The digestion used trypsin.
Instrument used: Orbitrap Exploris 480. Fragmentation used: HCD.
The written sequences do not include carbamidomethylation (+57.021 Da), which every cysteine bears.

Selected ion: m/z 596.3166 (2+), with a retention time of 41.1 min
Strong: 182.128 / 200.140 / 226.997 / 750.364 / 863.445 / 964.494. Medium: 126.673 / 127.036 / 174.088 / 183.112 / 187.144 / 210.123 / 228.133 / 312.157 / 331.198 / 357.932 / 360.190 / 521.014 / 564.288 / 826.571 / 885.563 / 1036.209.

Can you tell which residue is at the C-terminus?
Residue: arginine (R).

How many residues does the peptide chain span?
Residues: 9.

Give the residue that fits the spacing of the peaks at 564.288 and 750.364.
With a residue mass of 186.079, tryptophan (W) matches the gap of 186.076.

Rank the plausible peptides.
QVTIWFQNR (prob. 0.99)

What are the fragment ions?
200.140 → a2
210.123 → b2-H2O
228.133 → b2
312.157 → b3-NH3
564.288 → y4
750.364 → y5
863.445 → y6
964.494 → y7

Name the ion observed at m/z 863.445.
The m/z 863.445 peak is y6, meaning the last 6 residues (IWFQNR), charge 1+.

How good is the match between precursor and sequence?
Computed m/z 596.3171, giving -0.8 ppm error.